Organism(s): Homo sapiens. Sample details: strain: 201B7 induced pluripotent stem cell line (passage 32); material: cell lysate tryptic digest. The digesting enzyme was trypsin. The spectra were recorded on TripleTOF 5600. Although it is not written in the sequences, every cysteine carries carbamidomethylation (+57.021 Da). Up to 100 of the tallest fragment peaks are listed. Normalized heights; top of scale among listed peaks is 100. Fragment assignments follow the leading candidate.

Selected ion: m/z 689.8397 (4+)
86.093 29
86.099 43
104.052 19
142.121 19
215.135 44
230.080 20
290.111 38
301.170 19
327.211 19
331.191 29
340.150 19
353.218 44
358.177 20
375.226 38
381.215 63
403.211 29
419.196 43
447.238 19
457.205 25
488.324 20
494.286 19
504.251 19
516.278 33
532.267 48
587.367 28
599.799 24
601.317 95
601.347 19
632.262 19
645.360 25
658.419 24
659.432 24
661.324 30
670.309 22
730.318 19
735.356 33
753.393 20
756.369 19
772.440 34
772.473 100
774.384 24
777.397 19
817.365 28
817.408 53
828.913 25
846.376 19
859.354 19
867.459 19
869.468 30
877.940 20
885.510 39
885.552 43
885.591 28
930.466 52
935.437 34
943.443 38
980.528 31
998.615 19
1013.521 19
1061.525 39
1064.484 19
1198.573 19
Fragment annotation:
301.17	y5^2+
817.41	y7
1061.53	y9
1198.57	y10
599.80	y10^2+
777.40	y13^2+
877.94	y15^2+
935.44	y16^2+
419.20	b4
645.36	b6
869.47	b8-H2O
86.10	immonium L/I
104.05	immonium M
Candidates:
#1 ITGM(+15.99)LLEIDNSELLHMLESPESLR - 90%
Modified residues: oxidation on M4; Elemental formula: C118H198N30O41S2; Calculated monoisotopic mass: 2755.3772 Da; Error: -17.2 ppm; Explained intensity: 20%; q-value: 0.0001; Precursor neutral mass: 2755.330 Da